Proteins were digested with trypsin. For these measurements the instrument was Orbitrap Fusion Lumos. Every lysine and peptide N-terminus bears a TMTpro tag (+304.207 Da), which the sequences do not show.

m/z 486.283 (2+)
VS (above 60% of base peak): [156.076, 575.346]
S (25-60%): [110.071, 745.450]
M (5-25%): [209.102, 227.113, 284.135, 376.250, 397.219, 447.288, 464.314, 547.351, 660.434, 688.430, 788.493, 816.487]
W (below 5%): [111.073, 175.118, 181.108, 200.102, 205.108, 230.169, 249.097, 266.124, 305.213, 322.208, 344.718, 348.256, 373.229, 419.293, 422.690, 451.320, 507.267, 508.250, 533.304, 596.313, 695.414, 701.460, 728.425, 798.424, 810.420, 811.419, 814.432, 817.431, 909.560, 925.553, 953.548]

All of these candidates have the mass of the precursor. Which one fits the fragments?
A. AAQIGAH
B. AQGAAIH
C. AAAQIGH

A = AAQIGAH.

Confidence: confident, 99%
Peak identities: y1 = 156.076; y2 = 227.113; y3 = 284.135; y4 = 397.219; y6 = 596.313; b1 = 376.250; b2 = 447.288; b3 = 575.346; b4 = 688.430; b5 = 745.450; b6 = 816.487; y2-H2O = 209.102; y3-H2O = 266.124; y5-NH3 = 508.250; b5-NH3 = 728.425; a1 = 348.256; a2 = 419.293; a3 = 547.351; a4 = 660.434; a6 = 788.493; internal AQ = 200.102; imm. H = 110.071; cleaved tag = 305.213; imm. H M+1 = 111.073